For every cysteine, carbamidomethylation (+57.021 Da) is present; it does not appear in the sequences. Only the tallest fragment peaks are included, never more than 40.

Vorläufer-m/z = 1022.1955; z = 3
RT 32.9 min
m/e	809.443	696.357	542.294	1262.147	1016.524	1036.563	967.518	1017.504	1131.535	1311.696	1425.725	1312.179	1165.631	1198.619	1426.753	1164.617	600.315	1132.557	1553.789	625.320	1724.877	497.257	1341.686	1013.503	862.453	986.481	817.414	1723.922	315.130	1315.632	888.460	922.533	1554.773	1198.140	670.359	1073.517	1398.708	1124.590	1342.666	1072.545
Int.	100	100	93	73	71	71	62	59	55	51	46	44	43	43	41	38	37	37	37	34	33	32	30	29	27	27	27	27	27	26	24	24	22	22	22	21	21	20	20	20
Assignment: GAADKVGAFAENPLGLQNFQNIIAQNHAR, 99%
Mass error: +0.3 ppm
Explained intensity: 73%
Bonds covered: 19 of 28
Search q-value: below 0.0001
Protein match: Uncharacterized protein (MXAN_7389, Q1CVS7)
Position in protein: 111-139
Organism: Myxococcus xanthus
Measured neutral mass: 3063.565 Da
Interpreted peaks: 809.44 [y7] | 696.36 [y6] | 542.29 [b6] | 1262.15 [y23++] | 1016.52 [precursor-NH3+++] | 1036.56 [y9] | 967.52 [y17++] | 1017.50 [b11] | 1131.54 [b12] | 1311.70 [y11] | 1425.73 [y12] | 1164.62 [y10] | 1553.79 [y13] | 625.32 [y5] | 497.26 [y4] | 1341.69 [b14] | 862.45 [y15++] | 817.41 [b9] | 1723.92 [y15] | 315.13 [b4] | 888.46 [b10] | 922.53 [y8] | 1198.14 [y21++] | 670.36 [b8] | 1398.71 [b15] | 1124.59 [y20++]

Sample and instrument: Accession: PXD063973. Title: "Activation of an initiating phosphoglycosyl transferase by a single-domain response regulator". Species of origin: Myxococcus xanthus DK 1622. Conditions of this sample: strain: DK1622 background; material: cells. The peptides come from proteins digested with trypsin. Spectra were acquired by HCD fragmentation; the instrument was Orbitrap Exploris 480.